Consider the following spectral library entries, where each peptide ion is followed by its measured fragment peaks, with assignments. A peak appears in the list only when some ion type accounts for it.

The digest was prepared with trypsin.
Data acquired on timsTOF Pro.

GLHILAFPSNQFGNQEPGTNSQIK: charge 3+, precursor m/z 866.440
(421.255,3) "b4"
(475.284,3) "y4"
(534.336,4) "b5"
(605.375,14) "b6"
(747.395,7) "y7"
(752.443,40) "b7"
(831.400,3) "y15²⁺"
(844.450,100) "y8"
(868.423,3) "b16-H2O²⁺"
(936.525,4) "b9"
(973.492,23) "y9"
(1050.564,4) "b10"
(1101.556,3) "y10"
(1161.608,3) "b11-NH3"
(1178.629,27) "b11"
(1272.612,13) "y12"
(1307.675,4) "b12-H2O"
(1325.696,9) "b12"
(1402.662,4) "y13-NH3"
(1419.684,3) "y13"
(1478.742,4) "b14-H2O"
(1529.733,2) "y14-H2O"
(1547.739,7) "y14"
(1624.816,19) "b15"
(1736.831,15) "b16-NH3"
(1753.864,25) "b16"
(1827.843,6) "y17-H2O"
(1845.866,9) "y17"
(1992.933,9) "y18"
(2434.161,4) "b23-NH3"
Certainty: firm, 99%